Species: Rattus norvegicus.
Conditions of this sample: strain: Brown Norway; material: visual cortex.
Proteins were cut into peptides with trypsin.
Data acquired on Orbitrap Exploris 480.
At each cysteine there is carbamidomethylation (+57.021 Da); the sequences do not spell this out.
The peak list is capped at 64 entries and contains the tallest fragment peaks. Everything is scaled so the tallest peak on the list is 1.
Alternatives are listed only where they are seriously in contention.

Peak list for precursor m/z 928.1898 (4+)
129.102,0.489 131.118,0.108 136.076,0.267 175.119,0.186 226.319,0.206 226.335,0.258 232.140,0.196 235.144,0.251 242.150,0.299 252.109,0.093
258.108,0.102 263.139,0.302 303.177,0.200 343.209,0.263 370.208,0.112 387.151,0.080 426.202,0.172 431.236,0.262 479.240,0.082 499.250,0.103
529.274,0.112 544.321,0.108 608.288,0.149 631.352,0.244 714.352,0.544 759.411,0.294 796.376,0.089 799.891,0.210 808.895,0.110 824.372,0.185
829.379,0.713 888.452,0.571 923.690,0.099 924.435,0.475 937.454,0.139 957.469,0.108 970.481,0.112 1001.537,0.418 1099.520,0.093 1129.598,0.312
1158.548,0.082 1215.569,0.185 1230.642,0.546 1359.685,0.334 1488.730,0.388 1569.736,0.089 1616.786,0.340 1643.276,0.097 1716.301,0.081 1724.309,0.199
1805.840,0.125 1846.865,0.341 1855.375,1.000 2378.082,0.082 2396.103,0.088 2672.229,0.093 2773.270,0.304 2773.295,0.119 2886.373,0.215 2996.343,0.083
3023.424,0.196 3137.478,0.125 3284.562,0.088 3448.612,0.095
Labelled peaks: 175.119 (y1), 343.209 (y3), 529.274 (y5), 714.352 (y7), 829.379 (y8), 957.469 (y9), 479.240 (y9++), 1158.548 (y12), 1215.569 (y13), 608.288 (y13++), 2672.229 (y27), 2773.295 (y28), 2886.373 (y29), 3023.424 (y30), 3137.478 (y31), 3284.562 (y32), 1724.309 (y33++), 1805.840 (y34++), 263.139 (b2), 426.202 (b3), 824.372 (b6), 937.454 (b7), 2396.103 (b21), 2378.082 (b21-H2O), 235.144 (a2), 796.376 (a6), 923.690 (prec-H2O++++), 1855.375 (prec++), 252.109 (internal NH), 136.076 (imm(Y))
Best hit: VYYFNHITNASQWERPSGGSTVGGGSKN[+0.9840]GQGEPAR (confidence 0.99)
Chemical formula: C160H237N49O54
Theoretical neutral mass: 3708.7305 Da
Share of listed intensity explained: 44%
Bonds covered: 17 of 34
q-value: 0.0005
Observed mass: 3708.730 Da